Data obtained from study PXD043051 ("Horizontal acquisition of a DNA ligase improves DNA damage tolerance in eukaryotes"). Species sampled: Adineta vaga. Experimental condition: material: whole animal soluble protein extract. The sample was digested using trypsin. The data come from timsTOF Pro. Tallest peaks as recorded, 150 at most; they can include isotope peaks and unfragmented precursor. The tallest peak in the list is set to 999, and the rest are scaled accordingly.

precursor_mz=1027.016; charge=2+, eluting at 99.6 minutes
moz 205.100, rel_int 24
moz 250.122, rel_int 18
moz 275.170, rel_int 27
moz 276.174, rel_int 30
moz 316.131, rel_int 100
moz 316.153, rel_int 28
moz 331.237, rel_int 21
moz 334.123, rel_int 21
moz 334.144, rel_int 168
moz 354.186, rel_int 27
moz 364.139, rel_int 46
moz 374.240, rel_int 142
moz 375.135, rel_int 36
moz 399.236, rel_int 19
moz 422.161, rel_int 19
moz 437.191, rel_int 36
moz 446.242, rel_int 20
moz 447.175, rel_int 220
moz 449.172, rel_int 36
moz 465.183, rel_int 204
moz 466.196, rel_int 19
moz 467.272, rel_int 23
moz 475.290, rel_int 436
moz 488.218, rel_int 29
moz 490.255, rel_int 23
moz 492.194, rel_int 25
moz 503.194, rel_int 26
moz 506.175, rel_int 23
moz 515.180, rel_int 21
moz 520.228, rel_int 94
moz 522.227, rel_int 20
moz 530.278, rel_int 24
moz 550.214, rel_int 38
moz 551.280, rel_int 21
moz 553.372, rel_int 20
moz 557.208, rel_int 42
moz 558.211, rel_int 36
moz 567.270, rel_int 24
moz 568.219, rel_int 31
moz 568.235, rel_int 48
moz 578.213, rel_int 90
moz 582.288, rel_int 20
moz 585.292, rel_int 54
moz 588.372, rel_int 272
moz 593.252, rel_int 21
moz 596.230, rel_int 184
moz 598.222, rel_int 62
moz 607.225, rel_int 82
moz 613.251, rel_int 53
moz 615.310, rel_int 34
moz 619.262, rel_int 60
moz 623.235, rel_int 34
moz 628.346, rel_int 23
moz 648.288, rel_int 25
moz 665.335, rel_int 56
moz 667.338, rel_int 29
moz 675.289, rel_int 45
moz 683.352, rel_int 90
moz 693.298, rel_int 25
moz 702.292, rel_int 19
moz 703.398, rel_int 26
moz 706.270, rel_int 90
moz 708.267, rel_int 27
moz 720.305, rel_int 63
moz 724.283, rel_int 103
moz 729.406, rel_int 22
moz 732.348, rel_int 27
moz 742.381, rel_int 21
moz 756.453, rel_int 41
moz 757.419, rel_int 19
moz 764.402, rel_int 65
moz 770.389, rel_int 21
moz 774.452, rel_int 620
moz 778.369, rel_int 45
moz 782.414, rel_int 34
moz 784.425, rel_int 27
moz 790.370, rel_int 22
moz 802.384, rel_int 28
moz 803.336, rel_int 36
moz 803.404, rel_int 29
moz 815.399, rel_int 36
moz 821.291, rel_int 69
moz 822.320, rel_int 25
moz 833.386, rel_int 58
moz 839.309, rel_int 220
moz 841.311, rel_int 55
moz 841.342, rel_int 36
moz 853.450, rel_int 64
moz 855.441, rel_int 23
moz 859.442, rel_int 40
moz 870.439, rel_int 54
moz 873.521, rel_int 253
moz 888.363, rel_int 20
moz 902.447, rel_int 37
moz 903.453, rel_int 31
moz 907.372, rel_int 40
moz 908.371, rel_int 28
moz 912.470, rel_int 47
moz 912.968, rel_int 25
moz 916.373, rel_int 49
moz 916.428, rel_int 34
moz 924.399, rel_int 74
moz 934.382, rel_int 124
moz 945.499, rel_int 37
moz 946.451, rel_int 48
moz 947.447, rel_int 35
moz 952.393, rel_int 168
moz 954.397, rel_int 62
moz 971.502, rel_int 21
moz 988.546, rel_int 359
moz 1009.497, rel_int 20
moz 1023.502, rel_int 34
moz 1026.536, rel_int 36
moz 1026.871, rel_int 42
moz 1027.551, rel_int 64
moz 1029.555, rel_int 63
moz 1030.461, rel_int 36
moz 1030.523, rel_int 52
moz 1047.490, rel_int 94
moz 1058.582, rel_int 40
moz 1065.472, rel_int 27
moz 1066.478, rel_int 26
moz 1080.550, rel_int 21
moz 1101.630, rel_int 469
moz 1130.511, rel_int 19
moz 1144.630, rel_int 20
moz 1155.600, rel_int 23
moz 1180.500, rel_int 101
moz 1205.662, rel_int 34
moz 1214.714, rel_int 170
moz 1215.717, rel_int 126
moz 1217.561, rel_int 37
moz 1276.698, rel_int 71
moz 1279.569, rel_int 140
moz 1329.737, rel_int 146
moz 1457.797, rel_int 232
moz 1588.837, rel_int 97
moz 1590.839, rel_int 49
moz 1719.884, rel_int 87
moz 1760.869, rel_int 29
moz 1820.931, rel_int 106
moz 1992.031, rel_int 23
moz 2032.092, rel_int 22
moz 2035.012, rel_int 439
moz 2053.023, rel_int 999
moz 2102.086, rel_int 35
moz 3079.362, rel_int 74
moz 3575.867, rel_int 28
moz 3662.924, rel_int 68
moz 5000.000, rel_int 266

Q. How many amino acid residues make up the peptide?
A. Length: 17 residues.

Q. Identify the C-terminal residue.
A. K, that is, lysine.

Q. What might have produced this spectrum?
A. TMTMMQDILDVWLTVQK
Posterior probability: 99%

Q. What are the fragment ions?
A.
ion	m/z
a2	205.10
y2	275.17
b3-H2O	316.13
b3	334.14
y3	374.24
internal-MQD	375.14
internal-VWL	399.24
a4	437.19
b4-H2O	447.18
b4	465.18
y4	475.29
internal-MQDI	488.22
internal-TMMQ	492.19
internal-MMQD	506.18
b5-H2O	578.21
y5	588.37
b5	596.23
b6-H2O	706.27
b6	724.28
y12 2+	729.41
y6-NH3	757.42
y6	774.45
b7-H2O	821.29
b7	839.31
y7	873.52
y15-NH3 2+	902.45
a8	924.40
b8-H2O	934.38
b8	952.39
y8	988.55
b9	1065.47
b9 M+1	1066.48
y9	1101.63
b10	1180.50
y10	1214.71
y10 M+1	1215.72
b11	1279.57
y11	1329.74
y12	1457.80
y13	1588.84
y14	1719.88
y15	1820.93
parent	2053.02

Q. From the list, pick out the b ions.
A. b3, b4, b5, b6, b7, b8, b9, b10 and b11.

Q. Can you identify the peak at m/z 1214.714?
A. For m/z 1214.714, the assignment is y10: the last 10 residues (ILDVWLTVQK), charge 1+.